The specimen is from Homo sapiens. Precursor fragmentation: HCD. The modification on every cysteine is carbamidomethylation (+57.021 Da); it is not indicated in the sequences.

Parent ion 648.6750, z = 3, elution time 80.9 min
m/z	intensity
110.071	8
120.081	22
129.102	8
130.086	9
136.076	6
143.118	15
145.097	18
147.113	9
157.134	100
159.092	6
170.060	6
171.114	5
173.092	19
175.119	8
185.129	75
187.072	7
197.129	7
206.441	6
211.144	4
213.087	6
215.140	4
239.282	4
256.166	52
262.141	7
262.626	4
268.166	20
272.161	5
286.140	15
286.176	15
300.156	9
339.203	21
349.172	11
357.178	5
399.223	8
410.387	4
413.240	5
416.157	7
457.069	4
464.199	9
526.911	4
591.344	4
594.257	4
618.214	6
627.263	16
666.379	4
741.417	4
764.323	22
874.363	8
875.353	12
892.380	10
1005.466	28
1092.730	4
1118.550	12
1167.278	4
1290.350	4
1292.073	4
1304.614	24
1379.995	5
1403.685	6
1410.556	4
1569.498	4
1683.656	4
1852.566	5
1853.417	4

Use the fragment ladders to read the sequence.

In neutral form, the 3+ precursor at m/z 648.6750 has a mass of 1943.003 Da.

y series, C-terminal end first, starting from the mass of water plus a proton (19.018):
y1 147.113: +128.095 = K
y2 262.141: +115.028 = D
y3 349.172: +87.031 = S
y4 464.199: +115.027 = D
y5 627.263: +163.064 = Y
y6 764.323: +137.060 = H
y7 892.380: +128.057 = Q
y8 1005.466: +113.086 = L/I
y9 1118.550: +113.084 = L/I
y ion 1304.614: +186.064 = a gap consistent with W, or A + D, or E + G
y ion 1403.685: +99.071 = V
Taking the last y ion from MH+ leaves 540.33 = a gap, left open

Take a proton (1.007) as the start and read the b series from the N-terminus:
b2 185.129: +184.122 = a gap consistent with A + L/I
b3 256.166: +71.037 = A

Joining the ladders at b 256.166 and y 1403.685: 285.17 = a gap consistent with V + W

Result: [184.122]A[285.17]V[186.064]LLQHYDSDK, incomplete where a mass is shown. Any L could be I.

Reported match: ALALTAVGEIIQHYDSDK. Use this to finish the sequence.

AL accounts for the 184.122 gap (calc. 184.121).
LTA accounts for the 285.17 gap (calc. 285.169).
GE accounts for the 186.064 gap (calc. 186.064).
Its calculated mass is 1943.000 Da, and the precursor gives 1943.003.

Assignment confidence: 99%
Matched peaks:
mz,ion
110.071,Imm-H
129.102,y1-H2O
130.086,y1-NH3
136.076,Imm-Y
143.118,int(AV-CO)
145.097,int(TA-CO)
147.113,y1
157.134,a2
171.114,int(AV)
173.092,int(TA)
185.129,b2
187.072,int(GE)
197.129,int(LT-H2O)
215.140,int(LT)
256.166,b3
262.141,y2
268.166,int(ALT-H2O)
272.161,int(TAV)
286.140,int(VGE)
286.176,int(ALT)
300.156,int(GEI)
349.172,y3
357.178,int(AVGE)
399.223,int(VGEI)
413.240,int(GEII)
416.157,int(HYD)
464.199,y4
627.263,y5
764.323,y6
874.363,y7-H2O
875.353,y7-NH3
892.380,y7
1005.466,y8
1118.550,y9
1304.614,y11
1403.685,y12